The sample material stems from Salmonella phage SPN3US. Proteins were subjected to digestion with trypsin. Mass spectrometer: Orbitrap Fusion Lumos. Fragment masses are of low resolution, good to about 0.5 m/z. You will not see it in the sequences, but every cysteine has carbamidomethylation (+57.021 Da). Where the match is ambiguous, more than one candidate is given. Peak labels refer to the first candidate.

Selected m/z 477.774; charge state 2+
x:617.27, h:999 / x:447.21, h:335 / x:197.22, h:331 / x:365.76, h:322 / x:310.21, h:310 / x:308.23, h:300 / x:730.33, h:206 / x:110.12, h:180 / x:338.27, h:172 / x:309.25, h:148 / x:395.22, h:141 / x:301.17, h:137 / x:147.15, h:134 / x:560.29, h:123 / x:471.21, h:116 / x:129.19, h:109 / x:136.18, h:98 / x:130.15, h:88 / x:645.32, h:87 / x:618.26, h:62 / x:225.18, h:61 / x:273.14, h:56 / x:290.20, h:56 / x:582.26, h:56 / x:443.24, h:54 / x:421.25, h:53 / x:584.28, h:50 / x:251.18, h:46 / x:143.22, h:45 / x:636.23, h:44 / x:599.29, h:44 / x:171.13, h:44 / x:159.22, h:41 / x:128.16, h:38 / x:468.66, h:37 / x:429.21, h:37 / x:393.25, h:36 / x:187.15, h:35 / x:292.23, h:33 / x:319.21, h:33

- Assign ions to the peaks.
  147.15 → y_1
447.21 → y_3
560.29 → y_4
617.27 → y_5
730.33 → y_6
365.76 → y_6^2
225.18 → b_2
338.27 → b_3
395.22 → b_4
645.32 → b_6
129.19 → y_1-18
292.23 → y_2-18
429.21 → y_3-18
599.29 → y_5-18
197.22 → a_2
310.21 → y_2 or a_3
110.12 → immonium H
136.18 → immonium Y
618.26 → y_5 iso1

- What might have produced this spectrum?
  [Gln->pyro-Glu]-QLLGLHYK, probability 99%

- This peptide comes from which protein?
  N-acetyltransferase domain-containing protein (SPN3US_0191, G5DET4), residues 20 to 27.

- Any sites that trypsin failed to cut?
  None present.

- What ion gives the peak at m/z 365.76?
  The peak at m/z 365.76 is y_6^2: the last 6 residues (LGLHYK), charge 2+.